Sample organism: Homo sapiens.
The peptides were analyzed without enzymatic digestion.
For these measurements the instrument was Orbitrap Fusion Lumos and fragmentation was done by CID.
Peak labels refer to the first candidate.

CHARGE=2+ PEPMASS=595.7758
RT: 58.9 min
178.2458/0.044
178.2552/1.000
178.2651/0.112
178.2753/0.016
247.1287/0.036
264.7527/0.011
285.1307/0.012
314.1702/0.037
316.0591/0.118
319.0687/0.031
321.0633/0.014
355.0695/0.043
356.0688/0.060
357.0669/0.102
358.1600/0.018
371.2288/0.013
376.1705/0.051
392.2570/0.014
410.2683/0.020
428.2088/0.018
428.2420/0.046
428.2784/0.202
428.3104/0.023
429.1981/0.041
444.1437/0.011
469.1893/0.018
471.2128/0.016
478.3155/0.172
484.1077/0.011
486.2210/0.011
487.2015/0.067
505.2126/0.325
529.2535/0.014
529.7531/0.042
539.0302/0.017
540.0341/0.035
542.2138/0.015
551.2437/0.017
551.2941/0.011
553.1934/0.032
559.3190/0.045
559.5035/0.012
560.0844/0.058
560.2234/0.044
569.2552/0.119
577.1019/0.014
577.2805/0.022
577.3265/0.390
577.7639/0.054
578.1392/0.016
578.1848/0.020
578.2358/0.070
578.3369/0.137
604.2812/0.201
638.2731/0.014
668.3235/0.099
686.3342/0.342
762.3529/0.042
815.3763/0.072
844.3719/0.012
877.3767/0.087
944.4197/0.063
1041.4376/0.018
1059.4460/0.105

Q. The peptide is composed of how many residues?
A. 11 residues.

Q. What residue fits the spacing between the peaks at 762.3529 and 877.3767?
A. Delta = 115.0238; match: aspartate (D) (residue mass 115.0269).

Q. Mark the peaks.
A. 247.1287 = y2 | 376.1705 = y3 | 505.2126 = y4 | 604.2812 = y5 | 762.3529 = y7 | 877.3767 = y8 | 314.1702 = b3 | 429.1981 = b4 | 486.2210 = b5 | 686.3342 = b7 | 815.3763 = b8 | 944.4197 = b9 | 1059.4460 = b10 | 358.1600 = y3-H2O | 487.2015 = y4-H2O | 569.2552 = b6-H2O | 668.3235 = b7-H2O | 1041.4376 = b10-H2O

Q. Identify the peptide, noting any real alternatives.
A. VDVDGTVEEDL [very strong, 99%]

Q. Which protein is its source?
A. Endoplasmin (HSP90B1, P14625), residues 25 to 35.

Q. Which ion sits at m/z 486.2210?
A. The ion observed at m/z 486.2210 is b5. It represents the first 5 residues (VDVDG), charge 1+.

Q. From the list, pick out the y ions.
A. y2, y3, y4, y5, y7 and y8.

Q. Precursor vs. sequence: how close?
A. The expected m/z is 595.7748, making the error +1.7 ppm.